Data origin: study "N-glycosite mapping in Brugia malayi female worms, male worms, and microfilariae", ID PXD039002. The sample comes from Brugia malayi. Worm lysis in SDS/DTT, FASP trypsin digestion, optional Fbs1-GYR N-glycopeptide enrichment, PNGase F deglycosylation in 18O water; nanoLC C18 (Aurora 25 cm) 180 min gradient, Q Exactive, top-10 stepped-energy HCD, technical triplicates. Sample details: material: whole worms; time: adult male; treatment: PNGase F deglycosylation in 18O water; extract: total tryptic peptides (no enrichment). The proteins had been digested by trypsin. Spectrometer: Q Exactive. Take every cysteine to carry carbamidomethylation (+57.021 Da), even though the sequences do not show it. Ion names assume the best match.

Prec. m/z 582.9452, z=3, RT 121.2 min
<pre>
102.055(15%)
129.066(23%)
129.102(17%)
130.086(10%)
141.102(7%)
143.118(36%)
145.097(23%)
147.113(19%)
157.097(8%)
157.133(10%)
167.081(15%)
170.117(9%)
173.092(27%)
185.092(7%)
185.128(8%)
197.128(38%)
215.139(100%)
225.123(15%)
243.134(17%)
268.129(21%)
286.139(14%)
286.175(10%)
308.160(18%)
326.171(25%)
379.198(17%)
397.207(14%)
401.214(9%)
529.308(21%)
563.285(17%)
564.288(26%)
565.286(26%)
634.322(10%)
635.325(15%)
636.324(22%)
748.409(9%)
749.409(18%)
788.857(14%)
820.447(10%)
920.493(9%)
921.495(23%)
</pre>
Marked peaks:
147.113  y1 +K
529.308  y4 +PER
788.857  y14 2+
286.139  b3 +GID
129.102  y1-H2O
130.086  y1-NH3
268.129  b3-H2O
143.118  a2
102.055  E immonium
Call: GIDSDQSDSDVVPERK (prob. 90%)
Modified residues: none; Chemical formula: C70H115N21O31; Calculated monoisotopic mass: 1745.8068 Da; Precursor mass error: +4.0 ppm; Intensity explained: 22%; Source protein: Bm12983 (Bm12983, A0A0J9Y6B5); Position in protein: 383-398; Taxon: Brugia malayi